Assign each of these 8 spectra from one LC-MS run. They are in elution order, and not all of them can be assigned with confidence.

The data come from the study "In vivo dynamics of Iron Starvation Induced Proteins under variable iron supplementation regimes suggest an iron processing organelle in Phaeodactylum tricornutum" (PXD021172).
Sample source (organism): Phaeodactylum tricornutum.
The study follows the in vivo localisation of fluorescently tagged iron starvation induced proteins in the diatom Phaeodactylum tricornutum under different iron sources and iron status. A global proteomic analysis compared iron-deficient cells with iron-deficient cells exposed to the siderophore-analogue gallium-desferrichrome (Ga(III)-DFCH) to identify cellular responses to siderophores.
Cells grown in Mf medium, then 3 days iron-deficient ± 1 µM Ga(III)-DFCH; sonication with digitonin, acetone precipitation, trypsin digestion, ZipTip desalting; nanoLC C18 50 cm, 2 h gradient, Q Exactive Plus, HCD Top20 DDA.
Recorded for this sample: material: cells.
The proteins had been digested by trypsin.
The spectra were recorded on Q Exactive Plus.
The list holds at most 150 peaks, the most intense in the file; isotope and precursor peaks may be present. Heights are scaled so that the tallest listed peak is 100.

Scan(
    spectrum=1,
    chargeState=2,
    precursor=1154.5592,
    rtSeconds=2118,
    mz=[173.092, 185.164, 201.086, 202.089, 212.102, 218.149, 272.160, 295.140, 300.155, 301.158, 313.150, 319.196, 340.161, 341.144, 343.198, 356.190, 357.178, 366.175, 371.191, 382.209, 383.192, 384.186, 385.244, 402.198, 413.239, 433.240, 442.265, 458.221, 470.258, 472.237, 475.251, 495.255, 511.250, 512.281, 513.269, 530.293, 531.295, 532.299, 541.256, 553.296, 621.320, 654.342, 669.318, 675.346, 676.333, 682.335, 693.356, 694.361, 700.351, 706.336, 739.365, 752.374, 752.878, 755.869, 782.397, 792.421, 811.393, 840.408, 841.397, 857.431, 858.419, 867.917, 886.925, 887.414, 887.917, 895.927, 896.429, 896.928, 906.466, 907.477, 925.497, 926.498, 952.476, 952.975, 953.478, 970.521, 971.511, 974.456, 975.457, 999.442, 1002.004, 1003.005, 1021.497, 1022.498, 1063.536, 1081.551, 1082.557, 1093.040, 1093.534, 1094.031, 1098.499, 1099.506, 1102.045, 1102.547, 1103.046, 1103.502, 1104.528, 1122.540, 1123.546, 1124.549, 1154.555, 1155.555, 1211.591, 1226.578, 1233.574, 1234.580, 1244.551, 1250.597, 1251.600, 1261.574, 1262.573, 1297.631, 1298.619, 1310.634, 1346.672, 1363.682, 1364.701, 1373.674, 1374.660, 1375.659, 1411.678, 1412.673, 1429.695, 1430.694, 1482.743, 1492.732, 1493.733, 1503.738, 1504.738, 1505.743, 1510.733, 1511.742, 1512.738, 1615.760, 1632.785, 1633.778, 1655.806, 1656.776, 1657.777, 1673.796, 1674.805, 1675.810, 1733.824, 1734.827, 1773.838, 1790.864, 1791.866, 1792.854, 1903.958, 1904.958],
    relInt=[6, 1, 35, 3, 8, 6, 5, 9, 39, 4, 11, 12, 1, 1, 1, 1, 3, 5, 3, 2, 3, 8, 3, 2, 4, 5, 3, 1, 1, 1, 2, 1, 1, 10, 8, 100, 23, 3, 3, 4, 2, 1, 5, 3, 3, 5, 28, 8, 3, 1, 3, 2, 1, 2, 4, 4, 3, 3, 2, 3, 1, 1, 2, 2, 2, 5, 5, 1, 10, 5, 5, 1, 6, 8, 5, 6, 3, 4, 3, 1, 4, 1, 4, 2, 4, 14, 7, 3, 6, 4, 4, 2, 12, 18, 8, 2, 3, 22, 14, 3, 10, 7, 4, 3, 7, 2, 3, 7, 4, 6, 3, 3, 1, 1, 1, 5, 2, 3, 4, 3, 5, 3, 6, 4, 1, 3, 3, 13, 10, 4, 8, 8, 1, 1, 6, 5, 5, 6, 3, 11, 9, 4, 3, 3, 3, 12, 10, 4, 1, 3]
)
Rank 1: unassigned

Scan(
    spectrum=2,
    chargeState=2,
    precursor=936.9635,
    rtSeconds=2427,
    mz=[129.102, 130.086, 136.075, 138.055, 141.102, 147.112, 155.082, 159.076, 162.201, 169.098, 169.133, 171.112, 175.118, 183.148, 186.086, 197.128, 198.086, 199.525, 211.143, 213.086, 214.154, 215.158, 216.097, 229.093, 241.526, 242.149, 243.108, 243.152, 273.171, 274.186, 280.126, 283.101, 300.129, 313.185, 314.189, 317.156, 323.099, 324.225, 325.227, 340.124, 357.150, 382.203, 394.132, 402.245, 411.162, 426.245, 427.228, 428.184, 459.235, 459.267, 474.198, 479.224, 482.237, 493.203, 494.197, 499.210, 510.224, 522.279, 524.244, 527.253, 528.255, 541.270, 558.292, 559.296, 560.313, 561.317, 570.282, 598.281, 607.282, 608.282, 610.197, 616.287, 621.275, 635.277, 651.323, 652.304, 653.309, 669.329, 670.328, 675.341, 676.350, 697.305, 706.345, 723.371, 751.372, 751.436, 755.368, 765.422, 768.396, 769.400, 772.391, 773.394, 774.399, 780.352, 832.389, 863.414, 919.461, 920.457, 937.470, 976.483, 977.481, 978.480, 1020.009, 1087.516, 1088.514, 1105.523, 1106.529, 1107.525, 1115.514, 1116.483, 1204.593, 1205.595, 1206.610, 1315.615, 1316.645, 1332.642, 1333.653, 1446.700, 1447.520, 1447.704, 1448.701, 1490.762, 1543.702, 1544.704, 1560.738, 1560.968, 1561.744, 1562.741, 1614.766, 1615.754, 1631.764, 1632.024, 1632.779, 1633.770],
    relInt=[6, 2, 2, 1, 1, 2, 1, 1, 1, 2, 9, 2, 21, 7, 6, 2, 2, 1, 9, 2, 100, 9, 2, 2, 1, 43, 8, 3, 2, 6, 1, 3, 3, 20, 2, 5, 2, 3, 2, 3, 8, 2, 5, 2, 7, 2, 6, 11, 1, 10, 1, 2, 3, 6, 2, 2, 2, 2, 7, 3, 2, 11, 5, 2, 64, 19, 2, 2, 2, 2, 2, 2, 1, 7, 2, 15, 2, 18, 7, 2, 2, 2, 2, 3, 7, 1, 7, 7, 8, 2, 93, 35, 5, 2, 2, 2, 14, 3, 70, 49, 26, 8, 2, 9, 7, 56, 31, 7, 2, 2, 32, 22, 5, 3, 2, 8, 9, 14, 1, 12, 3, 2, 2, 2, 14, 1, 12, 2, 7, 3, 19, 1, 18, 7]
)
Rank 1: (+57.02)-AIANNQVEGFPDTGQVR
Estimated probability: 0.65
Alternative assignments: none of these (0.35)
Fragment assignments: 214.154 (a2), 772.391 (y7), 560.313 (y5), 1105.523 (y10), 976.483 (y9), 242.149 (b2), 773.394 (y7 isotope), 1204.593 (y11), 1106.529 (y10 isotope), 977.481 (y9 isotope), 1205.595 (y11 isotope), 175.118 (y1), 313.185 (b3), 561.317 (y5 isotope), 1631.764 (y15), 669.329 (b6), 1632.779 (y15 isotope), 652.304 (b6-NH3), 919.461 (y8), 1560.738 (y14), 1446.700 (y13), 1447.704 (y13 isotope), 1561.744 (y14 isotope), 541.270 (b5), 428.184 (internal ANNQ), 459.267 (y4), 215.158 (a2 isotope), 1333.653 (y12 isotope), 1087.516 (y10-H2O), 1332.642 (y12), 357.150 (internal NNQ), 768.396 (b7), 978.480 (y9 2nd isotope), 243.108 (internal NQ), 1088.514 (y10-H2O isotope), 755.368 (y7-NH3), 1107.525 (y10 2nd isotope), 524.244 (b5-NH3), 1633.770 (y15 2nd isotope), 670.328 (b6 isotope), 751.372 (b7-NH3), 427.228 (b4), 274.186 (y2), 186.086 (internal AN), 774.399 (y7 2nd isotope), 1315.615 (y12-NH3), 920.457 (y8 isotope), 300.129 (internal ANN), 243.152 (b2 isotope), 1448.701 (y13 2nd isotope), 675.341 (y6), 1543.702 (y14-NH3), 499.210 (internal PDTGQ), 598.281 (internal PDTGQV), 769.400 (b7 isotope), 653.309 (b6-NH3 isotope), 651.323 (b6-H2O), 213.086 (internal PD), 1562.741 (y14 2nd isotope), 402.245 (y3), 229.093 (internal NN), 1544.704 (y14-NH3 isotope), 676.350 (y6 isotope), 314.189 (b3 isotope), 159.076 (internal TG)

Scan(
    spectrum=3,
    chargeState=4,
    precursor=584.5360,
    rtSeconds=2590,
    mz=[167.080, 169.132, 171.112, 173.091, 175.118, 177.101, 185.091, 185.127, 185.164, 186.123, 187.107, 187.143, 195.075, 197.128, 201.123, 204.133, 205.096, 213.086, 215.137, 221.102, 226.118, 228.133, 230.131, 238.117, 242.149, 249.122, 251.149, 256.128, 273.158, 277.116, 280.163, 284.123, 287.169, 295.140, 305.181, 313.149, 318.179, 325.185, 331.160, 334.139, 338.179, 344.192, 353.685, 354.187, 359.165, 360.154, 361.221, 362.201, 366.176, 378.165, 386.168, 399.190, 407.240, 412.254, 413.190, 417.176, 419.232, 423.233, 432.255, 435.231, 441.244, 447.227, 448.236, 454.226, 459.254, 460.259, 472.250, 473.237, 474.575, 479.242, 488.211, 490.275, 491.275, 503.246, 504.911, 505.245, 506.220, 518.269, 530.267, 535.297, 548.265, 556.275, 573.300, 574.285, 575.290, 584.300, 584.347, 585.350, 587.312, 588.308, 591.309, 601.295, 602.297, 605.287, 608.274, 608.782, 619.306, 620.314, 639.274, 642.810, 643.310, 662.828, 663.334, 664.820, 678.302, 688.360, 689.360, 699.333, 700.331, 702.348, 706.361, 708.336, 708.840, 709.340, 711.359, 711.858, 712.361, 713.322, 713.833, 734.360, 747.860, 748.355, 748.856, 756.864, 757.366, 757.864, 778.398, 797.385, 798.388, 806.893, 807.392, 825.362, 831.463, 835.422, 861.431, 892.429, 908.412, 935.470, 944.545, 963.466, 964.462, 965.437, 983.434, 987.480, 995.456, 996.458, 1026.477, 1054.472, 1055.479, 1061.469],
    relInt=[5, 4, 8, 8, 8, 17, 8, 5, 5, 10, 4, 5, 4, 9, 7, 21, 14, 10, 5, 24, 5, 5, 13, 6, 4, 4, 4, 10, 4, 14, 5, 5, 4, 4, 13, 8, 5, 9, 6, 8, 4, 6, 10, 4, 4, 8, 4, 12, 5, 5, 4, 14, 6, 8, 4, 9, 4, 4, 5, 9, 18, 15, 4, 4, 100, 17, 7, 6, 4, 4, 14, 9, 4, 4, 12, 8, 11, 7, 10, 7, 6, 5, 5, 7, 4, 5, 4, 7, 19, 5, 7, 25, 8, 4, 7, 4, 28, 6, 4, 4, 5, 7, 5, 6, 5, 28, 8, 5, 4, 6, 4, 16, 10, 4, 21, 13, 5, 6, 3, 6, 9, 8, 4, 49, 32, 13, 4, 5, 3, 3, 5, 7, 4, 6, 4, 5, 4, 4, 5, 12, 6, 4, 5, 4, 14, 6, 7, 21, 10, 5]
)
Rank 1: not identified

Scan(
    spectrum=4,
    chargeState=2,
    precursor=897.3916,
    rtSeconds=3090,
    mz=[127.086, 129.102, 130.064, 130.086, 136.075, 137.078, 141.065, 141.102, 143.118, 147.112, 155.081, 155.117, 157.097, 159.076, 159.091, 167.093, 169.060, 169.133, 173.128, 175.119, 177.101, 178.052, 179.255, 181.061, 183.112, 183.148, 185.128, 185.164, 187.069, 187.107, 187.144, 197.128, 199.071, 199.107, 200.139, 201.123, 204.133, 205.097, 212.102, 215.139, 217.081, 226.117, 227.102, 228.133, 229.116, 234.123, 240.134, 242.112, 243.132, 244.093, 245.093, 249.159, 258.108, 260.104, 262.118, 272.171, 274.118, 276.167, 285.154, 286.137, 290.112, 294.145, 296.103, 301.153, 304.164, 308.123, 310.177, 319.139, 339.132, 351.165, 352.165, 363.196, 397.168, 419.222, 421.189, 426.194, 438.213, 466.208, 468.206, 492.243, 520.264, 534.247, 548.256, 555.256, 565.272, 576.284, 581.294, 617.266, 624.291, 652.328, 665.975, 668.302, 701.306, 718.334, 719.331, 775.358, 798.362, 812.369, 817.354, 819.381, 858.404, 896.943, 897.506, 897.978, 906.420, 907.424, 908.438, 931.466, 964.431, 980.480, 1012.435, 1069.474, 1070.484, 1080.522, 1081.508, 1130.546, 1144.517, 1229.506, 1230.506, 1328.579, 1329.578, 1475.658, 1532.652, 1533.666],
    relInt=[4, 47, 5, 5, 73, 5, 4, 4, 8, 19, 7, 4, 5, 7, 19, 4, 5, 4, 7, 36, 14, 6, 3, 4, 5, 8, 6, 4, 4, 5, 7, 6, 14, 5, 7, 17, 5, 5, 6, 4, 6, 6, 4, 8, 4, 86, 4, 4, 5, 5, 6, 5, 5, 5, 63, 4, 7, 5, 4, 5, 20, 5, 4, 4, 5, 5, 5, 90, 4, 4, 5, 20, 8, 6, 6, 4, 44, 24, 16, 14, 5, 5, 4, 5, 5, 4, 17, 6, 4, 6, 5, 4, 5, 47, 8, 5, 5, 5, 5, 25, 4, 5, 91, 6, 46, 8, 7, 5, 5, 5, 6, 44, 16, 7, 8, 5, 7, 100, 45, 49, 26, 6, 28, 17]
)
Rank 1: (+57.02)-GFGFVC(+57.02)YSTPEESTR
Estimated probability: 0.70
Alternative assignments: none of these (0.30)
Fragment assignments: 1229.506 (y10), 319.139 (b3), 234.123 (a2), 136.075 (imm Y), 262.118 (b2), 1328.579 (y11), 718.334 (y6), 906.420 (y8), 1230.506 (y10 isotope), 1069.474 (y9), 438.213 (a4), 175.119 (y1), 1532.652 (y13), 1329.578 (y11 isotope), 819.381 (y7), 466.208 (b4), 363.196 (y3), 1533.666 (y13 isotope), 1070.484 (y9 isotope), 492.243 (y4), 199.071 (internal ES-H2O), 177.101 (internal FG-CO), 907.424 (y8 isotope), 719.331 (y6 isotope), 1475.658 (y12), 217.081 (internal ES), 199.107 (internal TP), 304.164 (internal GFV), 260.104 (internal VC(+57.02)), 205.097 (internal FG), 352.165 (internal FGF), 286.137 (internal STP), 137.078 (imm Y isotope), 276.167 (y2), 701.306 (y6-NH3), 565.272 (b5), 227.102 (internal PE)

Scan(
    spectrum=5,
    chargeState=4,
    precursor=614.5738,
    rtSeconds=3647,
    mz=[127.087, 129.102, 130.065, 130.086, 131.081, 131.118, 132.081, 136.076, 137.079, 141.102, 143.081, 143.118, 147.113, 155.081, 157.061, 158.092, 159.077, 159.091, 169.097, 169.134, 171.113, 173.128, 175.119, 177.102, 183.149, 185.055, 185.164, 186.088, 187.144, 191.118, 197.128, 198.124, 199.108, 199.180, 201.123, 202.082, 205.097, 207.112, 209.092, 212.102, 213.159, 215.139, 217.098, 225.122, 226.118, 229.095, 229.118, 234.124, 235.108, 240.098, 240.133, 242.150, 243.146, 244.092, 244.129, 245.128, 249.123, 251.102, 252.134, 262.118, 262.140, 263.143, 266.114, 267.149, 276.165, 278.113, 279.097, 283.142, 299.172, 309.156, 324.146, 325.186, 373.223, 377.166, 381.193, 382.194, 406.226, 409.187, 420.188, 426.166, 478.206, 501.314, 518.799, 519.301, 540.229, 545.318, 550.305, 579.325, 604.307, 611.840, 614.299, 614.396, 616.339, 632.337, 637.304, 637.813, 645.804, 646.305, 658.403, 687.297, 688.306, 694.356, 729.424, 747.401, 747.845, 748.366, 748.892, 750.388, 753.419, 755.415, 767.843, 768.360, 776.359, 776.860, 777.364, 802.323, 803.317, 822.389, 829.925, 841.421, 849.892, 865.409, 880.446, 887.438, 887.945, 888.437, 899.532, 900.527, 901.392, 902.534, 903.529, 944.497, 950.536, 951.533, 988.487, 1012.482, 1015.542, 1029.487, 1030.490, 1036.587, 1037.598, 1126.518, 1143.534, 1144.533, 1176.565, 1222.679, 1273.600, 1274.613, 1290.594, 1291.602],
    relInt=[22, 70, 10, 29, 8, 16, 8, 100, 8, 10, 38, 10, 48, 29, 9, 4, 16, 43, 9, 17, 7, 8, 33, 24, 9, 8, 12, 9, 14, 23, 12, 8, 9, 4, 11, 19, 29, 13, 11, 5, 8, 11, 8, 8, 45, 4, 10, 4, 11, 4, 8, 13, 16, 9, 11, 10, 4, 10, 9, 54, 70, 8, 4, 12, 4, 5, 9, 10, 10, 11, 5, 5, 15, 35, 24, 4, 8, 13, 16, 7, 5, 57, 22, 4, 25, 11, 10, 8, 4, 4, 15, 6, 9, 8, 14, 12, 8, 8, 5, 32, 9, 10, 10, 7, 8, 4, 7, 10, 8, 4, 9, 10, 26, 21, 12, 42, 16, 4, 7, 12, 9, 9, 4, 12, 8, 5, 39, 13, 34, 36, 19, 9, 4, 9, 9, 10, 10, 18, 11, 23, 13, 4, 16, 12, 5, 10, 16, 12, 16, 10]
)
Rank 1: IQGPATIDYSWWHGLIDKPTR at M+1
Estimated probability: 0.90
Alternative assignments: none close
Fragment assignments: 136.076 (imm Y), 501.314 (y4), 226.118 (internal GPA), 159.091 (imm W), 899.532 (y8), 175.119 (y1), 1036.587 (y9), 518.799 (y9^2), 1029.487 (b10-NH3), 373.223 (y3), 1037.598 (y9 isotope), 900.527 (y8 isotope), 242.150 (b2), 887.438 (y14^2), 1030.490 (b10-NH3 isotope), 283.142 (internal QGP), 1222.679 (y10), 299.172 (b3), 729.424 (y6), 616.339 (y5), 225.122 (b2-NH3), 887.945 (y14^2 isotope), 137.079 (imm Y isotope), 829.925 (y13^2), 611.840 (y10^2), 158.092 (y1-NH3), 519.301 (y9^2 isotope), 276.165 (y2)

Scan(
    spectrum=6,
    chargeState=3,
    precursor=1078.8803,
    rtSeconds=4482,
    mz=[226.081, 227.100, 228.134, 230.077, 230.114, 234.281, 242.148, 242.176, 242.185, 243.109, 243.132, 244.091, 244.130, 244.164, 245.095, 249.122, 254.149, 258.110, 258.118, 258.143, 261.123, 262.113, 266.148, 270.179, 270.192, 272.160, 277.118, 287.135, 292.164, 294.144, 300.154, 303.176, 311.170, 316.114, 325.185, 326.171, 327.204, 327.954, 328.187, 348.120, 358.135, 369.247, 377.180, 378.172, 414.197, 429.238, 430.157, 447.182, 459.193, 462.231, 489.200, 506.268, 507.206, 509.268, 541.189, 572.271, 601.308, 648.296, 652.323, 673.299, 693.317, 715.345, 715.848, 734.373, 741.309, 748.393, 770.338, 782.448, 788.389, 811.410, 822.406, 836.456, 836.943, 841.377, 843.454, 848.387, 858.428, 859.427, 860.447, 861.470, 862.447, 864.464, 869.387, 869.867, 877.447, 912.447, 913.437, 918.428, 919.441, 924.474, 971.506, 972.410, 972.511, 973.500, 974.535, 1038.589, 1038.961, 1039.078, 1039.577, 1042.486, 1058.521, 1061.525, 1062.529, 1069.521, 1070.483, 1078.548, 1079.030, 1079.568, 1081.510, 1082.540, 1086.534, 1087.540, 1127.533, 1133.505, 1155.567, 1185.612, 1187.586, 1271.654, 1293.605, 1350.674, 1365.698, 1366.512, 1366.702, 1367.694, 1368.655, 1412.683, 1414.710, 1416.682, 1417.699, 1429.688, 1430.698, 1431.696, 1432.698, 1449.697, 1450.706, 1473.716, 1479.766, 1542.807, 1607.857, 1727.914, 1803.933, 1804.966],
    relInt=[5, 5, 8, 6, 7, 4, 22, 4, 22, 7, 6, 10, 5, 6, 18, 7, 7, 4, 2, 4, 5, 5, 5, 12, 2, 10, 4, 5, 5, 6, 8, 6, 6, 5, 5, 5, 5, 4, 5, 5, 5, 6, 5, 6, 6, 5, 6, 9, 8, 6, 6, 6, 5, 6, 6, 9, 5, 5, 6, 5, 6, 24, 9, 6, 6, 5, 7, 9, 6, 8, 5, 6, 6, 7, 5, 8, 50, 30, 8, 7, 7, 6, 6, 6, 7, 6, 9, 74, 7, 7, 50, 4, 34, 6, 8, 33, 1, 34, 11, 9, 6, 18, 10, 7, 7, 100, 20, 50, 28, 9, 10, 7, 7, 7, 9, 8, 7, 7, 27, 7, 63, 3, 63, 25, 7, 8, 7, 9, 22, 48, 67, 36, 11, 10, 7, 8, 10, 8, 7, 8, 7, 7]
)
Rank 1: SAIQNDEAIETEFIKIPM(+15.99)VDLPLGATEDR at M+3
Estimated probability: 0.85
Alternative assignments: none of these (0.15)
Fragment assignments: 1430.698 (y13 isotope), 1366.702 (y13-CH4SO isotope), 1365.698 (y13-CH4SO), 971.506 (y9), 858.428 (y8), 1429.688 (y13), 1431.696 (y13 2nd isotope), 972.511 (y9 isotope), 859.427 (y8 isotope), 1367.694 (y13-CH4SO 2nd isotope), 715.345 (y13^2), 242.148 (internal LGA), 1432.698 (y13 3rd isotope), 1086.534 (y10), 272.160 (b3), 715.848 (y13^2 isotope), 572.271 (internal PM(+15.99)VDL), 1416.682 (y25^2), 1412.683 (y13-NH3), 1542.807 (y14), 1185.612 (y11), 1350.674 (y24-H2O^2), 1087.540 (y10 isotope), 1187.586 (b21^2), 1069.521 (y10-NH3), 254.149 (b3-H2O), 230.114 (internal GAT), 741.309 (b7-NH3), 244.164 (a3), 507.206 (internal ETEF), 358.135 (internal QND), 648.296 (y6), 326.171 (internal DLP), 316.114 (internal DEA), 328.187 (internal VDL), 287.135 (y5-H2O^2)

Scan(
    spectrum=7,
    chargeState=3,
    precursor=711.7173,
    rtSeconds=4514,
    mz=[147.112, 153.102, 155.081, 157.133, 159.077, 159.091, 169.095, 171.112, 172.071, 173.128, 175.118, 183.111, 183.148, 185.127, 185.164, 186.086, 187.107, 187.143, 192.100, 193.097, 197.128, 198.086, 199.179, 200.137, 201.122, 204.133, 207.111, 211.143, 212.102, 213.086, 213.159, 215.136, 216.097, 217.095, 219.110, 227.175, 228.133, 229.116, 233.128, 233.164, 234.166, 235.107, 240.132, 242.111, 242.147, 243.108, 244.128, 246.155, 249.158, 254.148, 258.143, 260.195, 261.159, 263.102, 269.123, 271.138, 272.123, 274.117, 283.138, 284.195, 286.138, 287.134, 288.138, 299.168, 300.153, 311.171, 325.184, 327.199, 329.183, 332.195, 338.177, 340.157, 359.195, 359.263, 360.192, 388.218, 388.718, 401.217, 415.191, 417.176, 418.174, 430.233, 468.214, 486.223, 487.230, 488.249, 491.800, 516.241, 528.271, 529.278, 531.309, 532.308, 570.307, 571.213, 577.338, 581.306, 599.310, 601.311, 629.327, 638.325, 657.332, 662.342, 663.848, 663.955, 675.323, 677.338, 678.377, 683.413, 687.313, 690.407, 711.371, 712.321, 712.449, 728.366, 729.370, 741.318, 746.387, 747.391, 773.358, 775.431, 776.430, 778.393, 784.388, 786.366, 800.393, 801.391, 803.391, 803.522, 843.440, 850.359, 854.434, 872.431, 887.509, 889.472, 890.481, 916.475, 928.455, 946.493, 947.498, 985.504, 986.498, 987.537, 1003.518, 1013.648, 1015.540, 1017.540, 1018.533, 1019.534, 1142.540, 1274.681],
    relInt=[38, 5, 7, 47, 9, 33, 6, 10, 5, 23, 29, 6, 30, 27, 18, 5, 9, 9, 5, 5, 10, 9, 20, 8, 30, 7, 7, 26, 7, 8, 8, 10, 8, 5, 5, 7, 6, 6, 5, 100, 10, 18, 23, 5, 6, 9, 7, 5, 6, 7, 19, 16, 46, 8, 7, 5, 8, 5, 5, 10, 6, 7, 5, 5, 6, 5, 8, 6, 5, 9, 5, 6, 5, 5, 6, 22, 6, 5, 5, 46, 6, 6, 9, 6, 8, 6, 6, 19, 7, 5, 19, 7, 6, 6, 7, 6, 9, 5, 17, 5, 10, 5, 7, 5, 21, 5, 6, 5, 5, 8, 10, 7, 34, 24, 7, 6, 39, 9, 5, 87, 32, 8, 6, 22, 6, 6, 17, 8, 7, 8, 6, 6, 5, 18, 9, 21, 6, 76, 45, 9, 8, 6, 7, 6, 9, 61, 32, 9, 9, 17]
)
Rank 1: FLAGSAAGAIGSIAGNPFD(+57.02)VLK
Estimated probability: 0.70
Alternative assignments: none of these (0.30)
Fragment assignments: 233.164 (a2), 775.431 (y6), 946.493 (y8), 1017.540 (y9), 157.133 (internal LA-CO), 261.159 (b2), 417.176 (internal PFD(+57.02)), 947.498 (y8 isotope), 746.387 (b9), 147.112 (y1), 776.430 (y6 isotope), 201.122 (internal SI), 185.127 (internal LA), 728.366 (b9-H2O), 173.128 (internal SI-CO), 240.132 (internal IGS-H2O), 388.218 (y6^2), 916.475 (b11), 516.241 (internal PFD(+57.02)V), 531.309 (y4), 258.143 (internal IGS), 889.472 (y7), 185.164 (internal VL-CO), 629.327 (y12-NH3^2), 1274.681 (y12), 260.195 (y2), 171.112 (internal IG), 657.332 (b8-H2O), 234.166 (a2 isotope), 332.195 (b3), 243.108 (internal AGN), 198.086 (internal AGS-H2O), 985.504 (b12-H2O), 159.077 (internal SA), 747.391 (b9 isotope), 890.481 (y7 isotope), 216.097 (internal AGS), 272.123 (internal D(+57.02)V), 213.159 (internal VL), 244.128 (internal D(+57.02)V-CO), 532.308 (y4 isotope), 287.134 (internal AGSA), 1003.518 (b12), 729.370 (b9-H2O isotope), 269.123 (internal GNP), 212.102 (internal NP), 340.157 (internal AGNP), 678.377 (y5), 183.111 (internal SI-H2O), 242.147 (internal LAG), 388.718 (y6^2 isotope), 359.263 (y3), 172.071 (internal GN), 271.138 (internal AAGA), 299.168 (internal GAIG)

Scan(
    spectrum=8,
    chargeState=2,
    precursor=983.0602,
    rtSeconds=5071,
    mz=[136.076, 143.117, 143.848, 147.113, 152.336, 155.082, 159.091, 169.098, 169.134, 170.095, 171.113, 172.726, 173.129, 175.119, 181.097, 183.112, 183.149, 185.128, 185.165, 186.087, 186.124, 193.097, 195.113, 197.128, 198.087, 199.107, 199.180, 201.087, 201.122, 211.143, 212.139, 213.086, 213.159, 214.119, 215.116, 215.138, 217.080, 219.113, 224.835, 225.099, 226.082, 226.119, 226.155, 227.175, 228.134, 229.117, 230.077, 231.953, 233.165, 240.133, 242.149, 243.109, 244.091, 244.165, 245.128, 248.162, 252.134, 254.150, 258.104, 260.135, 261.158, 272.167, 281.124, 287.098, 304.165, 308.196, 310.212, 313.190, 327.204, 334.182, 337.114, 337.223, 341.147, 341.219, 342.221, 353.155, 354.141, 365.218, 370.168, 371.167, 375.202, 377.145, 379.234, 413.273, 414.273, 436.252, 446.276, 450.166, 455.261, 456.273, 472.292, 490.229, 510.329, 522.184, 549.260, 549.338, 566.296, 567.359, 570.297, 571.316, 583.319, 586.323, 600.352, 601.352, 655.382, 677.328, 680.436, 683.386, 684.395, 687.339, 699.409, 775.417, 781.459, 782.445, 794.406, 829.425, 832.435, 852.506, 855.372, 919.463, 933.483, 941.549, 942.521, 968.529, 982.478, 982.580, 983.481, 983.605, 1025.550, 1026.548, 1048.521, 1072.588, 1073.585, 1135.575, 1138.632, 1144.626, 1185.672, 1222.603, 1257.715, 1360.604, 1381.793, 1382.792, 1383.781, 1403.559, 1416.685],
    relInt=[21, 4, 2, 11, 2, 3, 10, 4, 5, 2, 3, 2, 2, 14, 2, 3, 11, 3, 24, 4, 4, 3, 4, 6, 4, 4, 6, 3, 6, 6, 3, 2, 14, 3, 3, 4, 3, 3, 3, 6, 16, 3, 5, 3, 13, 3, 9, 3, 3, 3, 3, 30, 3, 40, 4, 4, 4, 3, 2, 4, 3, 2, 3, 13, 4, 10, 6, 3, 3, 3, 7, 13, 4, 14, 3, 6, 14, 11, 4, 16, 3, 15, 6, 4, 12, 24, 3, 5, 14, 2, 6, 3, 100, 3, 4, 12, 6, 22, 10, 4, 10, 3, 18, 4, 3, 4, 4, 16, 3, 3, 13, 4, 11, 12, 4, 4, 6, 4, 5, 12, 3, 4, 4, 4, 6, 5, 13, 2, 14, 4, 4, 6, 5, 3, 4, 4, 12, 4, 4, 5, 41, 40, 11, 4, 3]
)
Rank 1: LVQNQPVLMELVWGLPK at M+1
Estimated probability: 0.99
Alternative assignments: none close
Fragment assignments: 1381.793 (y12), 1382.792 (y12 isotope), 244.165 (y2), 185.165 (a2), 600.352 (y5), 371.167 (internal QNQ), 213.159 (b2), 455.261 (b4), 341.219 (b3), 1185.672 (y10), 414.273 (y4), 147.113 (y1), 570.297 (internal PVLME), 583.319 (b5), 159.091 (imm W), 566.296 (b5-NH3), 1072.588 (y9), 310.212 (internal PVL), 1073.585 (y9 isotope), 226.155 (y2-H2O), 941.549 (y8), 601.352 (y5 isotope), 342.221 (b3 isotope), 1135.575 (b10-NH3)